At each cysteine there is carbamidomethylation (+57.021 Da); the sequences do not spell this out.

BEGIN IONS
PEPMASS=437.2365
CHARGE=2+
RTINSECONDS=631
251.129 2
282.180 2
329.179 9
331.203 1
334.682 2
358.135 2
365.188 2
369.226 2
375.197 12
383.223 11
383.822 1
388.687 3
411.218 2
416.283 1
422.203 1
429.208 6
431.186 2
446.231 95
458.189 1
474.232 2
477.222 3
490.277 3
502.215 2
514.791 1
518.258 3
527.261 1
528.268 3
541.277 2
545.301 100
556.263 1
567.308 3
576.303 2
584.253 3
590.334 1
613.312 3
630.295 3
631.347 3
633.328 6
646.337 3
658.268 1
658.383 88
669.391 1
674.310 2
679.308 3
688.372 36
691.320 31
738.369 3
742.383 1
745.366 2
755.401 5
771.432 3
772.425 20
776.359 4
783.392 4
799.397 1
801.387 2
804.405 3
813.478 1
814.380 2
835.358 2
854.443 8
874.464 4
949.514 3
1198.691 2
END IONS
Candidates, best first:
1. TNLVAAER (almost certain)
Modified residues: none; Precursor mass error: -15.0 ppm; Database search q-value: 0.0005; Taxon: Periconia digitata; Observed mass: 872.458 Da
Peaks accounted for:
545.301 y(5)
446.231 y(4)
658.383 y(6)
772.425 y(7)
375.197 y(3)
329.179 b(3)
429.208 y(4)-NH3
755.401 y(7)-NH3
528.268 y(5)-NH3
411.218 b(4)-NH3

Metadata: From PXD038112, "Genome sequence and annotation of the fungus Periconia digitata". Taxon: Periconia digitata. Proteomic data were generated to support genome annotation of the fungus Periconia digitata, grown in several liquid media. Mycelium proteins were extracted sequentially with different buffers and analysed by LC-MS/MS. Proteins were digested with trypsin. Recorded on timsTOF Pro.